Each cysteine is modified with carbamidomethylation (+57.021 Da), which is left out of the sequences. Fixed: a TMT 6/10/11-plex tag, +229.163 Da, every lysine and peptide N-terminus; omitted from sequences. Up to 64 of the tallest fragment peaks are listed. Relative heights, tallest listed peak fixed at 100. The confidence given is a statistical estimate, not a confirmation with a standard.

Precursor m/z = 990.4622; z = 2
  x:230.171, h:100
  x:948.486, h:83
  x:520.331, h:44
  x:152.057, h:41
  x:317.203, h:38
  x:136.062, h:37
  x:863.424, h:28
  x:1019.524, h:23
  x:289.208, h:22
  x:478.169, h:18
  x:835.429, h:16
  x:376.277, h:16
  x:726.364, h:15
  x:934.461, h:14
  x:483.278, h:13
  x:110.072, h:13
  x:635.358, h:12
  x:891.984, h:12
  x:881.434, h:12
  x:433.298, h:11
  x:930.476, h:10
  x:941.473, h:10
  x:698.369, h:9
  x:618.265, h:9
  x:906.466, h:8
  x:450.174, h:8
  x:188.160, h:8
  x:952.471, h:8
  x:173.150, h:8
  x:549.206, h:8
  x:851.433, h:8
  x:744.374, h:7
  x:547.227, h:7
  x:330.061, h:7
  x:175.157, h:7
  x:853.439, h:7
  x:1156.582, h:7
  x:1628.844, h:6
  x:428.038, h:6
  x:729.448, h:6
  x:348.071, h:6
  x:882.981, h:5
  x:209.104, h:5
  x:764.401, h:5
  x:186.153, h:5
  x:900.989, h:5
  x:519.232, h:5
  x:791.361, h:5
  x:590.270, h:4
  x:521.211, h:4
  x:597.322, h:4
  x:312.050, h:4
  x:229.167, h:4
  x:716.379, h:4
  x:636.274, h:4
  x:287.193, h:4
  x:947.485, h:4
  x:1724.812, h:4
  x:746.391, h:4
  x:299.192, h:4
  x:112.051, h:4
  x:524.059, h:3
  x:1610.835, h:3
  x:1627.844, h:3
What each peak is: y1 +K at 376.277, y2 +G at 433.298, y3 +S at 520.331, y4 +D at 635.358, y5 +E at 764.401, y6 +S at 851.433, y7 +P at 948.486, y8 +A at 1019.524, y9 +H at 1156.582, b1 +S at 317.203, y5-H2O at 746.391, y7-H2O at 930.476, b3-H3PO4 at 483.278, b5-H3PO4 at 597.322, b6-H3PO4 at 726.364, b7-H3PO4 at 863.424, b8-H3PO4 at 934.461, a1 at 289.208, precursor-H3PO4++ at 941.473, internal HA at 209.104, Imm-H at 110.072, cleaved tag at 230.171
Peptide: SPS[Phospho]GGEHAPSEDSGK
Probability: 90%
Alternatives: S[Phospho]PSGGEHAPSEDSGK - 5%
Modified residues: phosphorylation on S3
Chemical formula: C73[13C]8H129N20[15N]2O33P
Error: +3.0 ppm
Matched intensity: 59%
Protein match: Phosphatidylinositol-3-phosphate phosphatase MTMR7 (Mtmr7, Q9Z2C9)
Precursor neutral mass: 1978.910 Da
Residues whose order the peaks leave open: P2-E6

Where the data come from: Taxonomy: Mus musculus. Recorded for this sample: strain: C57BL/6J; material: pancreatic islets.